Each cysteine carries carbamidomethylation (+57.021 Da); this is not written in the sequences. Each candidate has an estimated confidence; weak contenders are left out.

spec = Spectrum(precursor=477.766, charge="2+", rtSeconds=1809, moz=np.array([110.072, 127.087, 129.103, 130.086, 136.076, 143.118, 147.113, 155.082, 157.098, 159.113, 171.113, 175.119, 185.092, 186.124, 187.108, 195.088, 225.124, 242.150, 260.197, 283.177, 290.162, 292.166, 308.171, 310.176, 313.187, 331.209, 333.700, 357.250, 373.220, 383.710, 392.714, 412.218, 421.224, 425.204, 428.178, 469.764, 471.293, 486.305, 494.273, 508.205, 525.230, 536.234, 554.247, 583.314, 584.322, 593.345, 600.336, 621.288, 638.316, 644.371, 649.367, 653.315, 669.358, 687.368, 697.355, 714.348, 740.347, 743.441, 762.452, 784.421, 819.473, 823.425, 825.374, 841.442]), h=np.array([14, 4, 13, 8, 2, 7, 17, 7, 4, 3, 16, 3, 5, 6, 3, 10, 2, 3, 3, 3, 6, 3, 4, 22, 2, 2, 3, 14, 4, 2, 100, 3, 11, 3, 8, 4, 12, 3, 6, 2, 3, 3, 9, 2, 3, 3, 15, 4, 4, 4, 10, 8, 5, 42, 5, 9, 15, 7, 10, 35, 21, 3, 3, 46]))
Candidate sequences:
  LGPSENPLK - 99%
Modifications: none | Molecular formula: C42H71N11O14 | Protein's organism: Homo sapiens | Measured neutral mass: 953.517 Da | Residues whose order the peaks leave open: none
Labelled peaks:
127.087: int(GP-CO)
129.103: y1-H2O
130.086: y1-NH3
143.118: a2
147.113: y1
155.082: int(GP)
157.098: int(PS-CO)
171.113: b2
185.092: int(PS)
260.197: y2
357.250: y3
383.710: y7-H2O²⁺
392.714: y7²⁺
412.218: y8-H2O²⁺
421.224: y8²⁺
428.178: int(PSEN)
471.293: y4
525.230: int(PSENP)
583.314: y5-NH3
600.336: y5
638.316: int(PSENPL)
669.358: y6-H2O
687.368: y6
784.421: y7
823.425: y8-H2O
841.442: y8

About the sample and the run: The biological material was derived from Homo sapiens. MS/MS fragmentation: HCD.